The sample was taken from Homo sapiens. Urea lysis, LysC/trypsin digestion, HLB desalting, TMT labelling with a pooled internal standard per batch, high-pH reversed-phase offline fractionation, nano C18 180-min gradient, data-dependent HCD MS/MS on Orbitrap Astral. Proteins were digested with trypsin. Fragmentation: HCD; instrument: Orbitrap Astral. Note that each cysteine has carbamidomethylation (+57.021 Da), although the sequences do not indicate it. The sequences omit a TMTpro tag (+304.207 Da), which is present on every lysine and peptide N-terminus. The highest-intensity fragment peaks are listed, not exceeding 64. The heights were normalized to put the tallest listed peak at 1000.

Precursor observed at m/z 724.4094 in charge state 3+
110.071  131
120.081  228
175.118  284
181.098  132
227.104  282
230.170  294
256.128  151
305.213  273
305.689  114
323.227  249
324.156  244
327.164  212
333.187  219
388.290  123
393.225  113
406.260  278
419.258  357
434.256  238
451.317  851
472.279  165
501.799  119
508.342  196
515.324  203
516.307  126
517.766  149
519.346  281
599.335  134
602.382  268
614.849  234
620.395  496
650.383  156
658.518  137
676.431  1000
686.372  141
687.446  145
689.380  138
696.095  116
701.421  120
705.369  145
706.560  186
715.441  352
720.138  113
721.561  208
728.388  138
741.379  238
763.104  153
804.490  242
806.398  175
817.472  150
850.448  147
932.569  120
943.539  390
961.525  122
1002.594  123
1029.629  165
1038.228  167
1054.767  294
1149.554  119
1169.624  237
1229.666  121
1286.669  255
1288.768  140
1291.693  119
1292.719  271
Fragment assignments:
m/z 676.431: y3
m/z 451.317: y1
m/z 620.395: b3
m/z 943.539: b6
m/z 519.346: b2
m/z 406.260: b1
m/z 305.213: cleaved tag
m/z 602.382: b3-H2O
m/z 324.156: PPE internal
m/z 804.490: y5
m/z 1169.624: b8
m/z 614.849: y9++
m/z 327.164: PTGA internal
m/z 256.128: PTG internal
m/z 1002.594: y7
m/z 501.799: y7++
Peptide: TITPPEPEPTGAPQK
Confidence: 0.99
Alternative assignments: nothing close
Chemical formula: C85[13C]14H161N19[15N]4O30
Calculated monoisotopic mass: 2170.2131 Da
Mass error: -3.1 ppm
Matched intensity: 39%
Backbone bonds with an ion: 8 of 14
Protein: Breast carcinoma-amplified sequence 1 (BCAS1, O75363)
Protein's organism: Homo sapiens
Neutral mass: 2170.206 Da
Order not shown by the fragments: P4-E6, P7-E8, P9-T10, G11-A12, P13-Q14